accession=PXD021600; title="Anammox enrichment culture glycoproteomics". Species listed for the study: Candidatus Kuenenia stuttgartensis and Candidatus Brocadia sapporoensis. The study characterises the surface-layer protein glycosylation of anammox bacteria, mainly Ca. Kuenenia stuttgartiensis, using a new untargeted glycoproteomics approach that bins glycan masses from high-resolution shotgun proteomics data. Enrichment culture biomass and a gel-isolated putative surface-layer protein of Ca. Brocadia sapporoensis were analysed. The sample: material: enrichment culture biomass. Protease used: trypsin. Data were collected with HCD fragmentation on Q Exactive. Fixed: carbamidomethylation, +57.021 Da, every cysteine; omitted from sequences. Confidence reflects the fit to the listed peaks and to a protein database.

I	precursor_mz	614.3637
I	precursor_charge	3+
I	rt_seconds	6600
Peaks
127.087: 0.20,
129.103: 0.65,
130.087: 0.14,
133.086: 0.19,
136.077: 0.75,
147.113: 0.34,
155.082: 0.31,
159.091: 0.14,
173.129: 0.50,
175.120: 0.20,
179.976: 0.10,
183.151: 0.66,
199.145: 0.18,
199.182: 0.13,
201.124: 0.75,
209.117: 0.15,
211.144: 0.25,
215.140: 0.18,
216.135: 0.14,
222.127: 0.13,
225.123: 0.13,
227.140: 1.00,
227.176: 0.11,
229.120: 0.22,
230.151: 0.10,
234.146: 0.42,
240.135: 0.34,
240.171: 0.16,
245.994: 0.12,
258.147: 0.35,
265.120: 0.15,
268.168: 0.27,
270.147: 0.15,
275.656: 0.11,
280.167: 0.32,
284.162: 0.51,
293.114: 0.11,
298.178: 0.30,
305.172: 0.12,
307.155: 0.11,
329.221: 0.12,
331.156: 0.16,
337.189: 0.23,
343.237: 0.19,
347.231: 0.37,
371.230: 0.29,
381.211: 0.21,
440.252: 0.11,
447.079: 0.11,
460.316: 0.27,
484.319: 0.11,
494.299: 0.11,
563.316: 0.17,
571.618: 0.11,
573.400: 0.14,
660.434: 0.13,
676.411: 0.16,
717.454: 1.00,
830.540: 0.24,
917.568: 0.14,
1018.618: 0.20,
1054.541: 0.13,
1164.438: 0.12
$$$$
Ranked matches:
  (fo)-VVGPLSIETSIGSLLLSK (confidence 0.85)
Mods: formylation on the N-terminus
Formula: C83H145N19O27
Backbone bonds with an ion: 14 of 17
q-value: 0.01
Residues the ladder does not order: V1-V2, S6-E8
Matched peaks:
| m/z | ion |
|---|---|
| 147.113 | y1 |
| 234.146 | y2 |
| 347.231 | y3 |
| 460.316 | y4 |
| 573.400 | y5 |
| 660.434 | y6 |
| 717.454 | y7 |
| 830.540 | y8 |
| 917.568 | y9 |
| 1018.618 | y10 |
| 227.140 | b2 |
| 284.162 | b3 |
| 381.211 | b4 |
| 494.299 | b5 |
| 129.103 | y1-H2O |
| 130.087 | y1-NH3 |
| 216.135 | y2-H2O |
| 329.221 | y3-H2O |
| 563.316 | b6-H2O |
| 676.411 | b7-H2O |
| 199.145 | a2 |
| 240.135 | int(SIG-H2O) |
| 258.147 | int(SIG) |
| 268.168 | int(GPL) |
| 280.167 | int(PLS-H2O) |
| 298.178 | int(PLS) |
| 371.230 | int(IGSL) |